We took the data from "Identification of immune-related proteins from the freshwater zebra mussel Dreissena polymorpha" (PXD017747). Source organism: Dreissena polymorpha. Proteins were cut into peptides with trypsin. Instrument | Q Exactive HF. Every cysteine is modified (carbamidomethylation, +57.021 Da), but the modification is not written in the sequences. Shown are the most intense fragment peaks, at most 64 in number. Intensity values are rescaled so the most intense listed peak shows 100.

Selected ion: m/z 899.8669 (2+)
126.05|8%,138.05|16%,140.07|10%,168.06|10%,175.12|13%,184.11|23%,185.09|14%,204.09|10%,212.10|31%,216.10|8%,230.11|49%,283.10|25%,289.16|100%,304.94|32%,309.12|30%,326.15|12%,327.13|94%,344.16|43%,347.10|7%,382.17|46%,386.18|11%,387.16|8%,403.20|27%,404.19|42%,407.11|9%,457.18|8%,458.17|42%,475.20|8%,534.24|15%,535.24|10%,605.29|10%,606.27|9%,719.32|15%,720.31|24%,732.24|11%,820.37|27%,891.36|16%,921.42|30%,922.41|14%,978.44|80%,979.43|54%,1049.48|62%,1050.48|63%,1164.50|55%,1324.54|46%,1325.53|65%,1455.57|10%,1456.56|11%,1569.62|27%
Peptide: QTNMCDAGTTNAMNGGR 99%
Modifications: only the fixed ones; Molecular formula: C66H111N25O28S3; Calculated mass: 1797.7193 Da; Mass error: -0.0 ppm; Bond coverage: 14 of 16; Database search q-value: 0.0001; Precursor neutral mass: 1797.719 Da
Peak identities:
126.05|8% (none),138.05|16% (none),140.07|10% (none),168.06|10% (none),175.12|13% (y1),184.11|23% (none),185.09|14% (none),204.09|10% (none),212.10|31% (b2-H2O),216.10|8% (internal-TN),230.11|49% (b2),283.10|25% (none),289.16|100% (y3),304.94|32% (none),309.12|30% (none),326.15|12% (b3-H2O),327.13|94% (b3-NH3),344.16|43% (b3),347.10|7% (internal-CDA),382.17|46% (none),386.18|11% (y4-NH3),387.16|8% (none),403.20|27% (y4),404.19|42% (none),407.11|9% (internal-MCD),457.18|8% (b4-H2O),458.17|42% (b4-NH3),475.20|8% (b4),534.24|15% (y5),535.24|10% (none),605.29|10% (y6),606.27|9% (none),719.32|15% (y7),720.31|24% (none),732.24|11% (b6-H2O),820.37|27% (y8),891.36|16% (precursor-NH3^2+),921.42|30% (y9),922.41|14% (none),978.44|80% (y10),979.43|54% (none),1049.48|62% (y11),1050.48|63% (y11 isotope),1164.50|55% (y12),1324.54|46% (y13),1325.53|65% (none),1455.57|10% (y14),1456.56|11% (none),1569.62|27% (y15)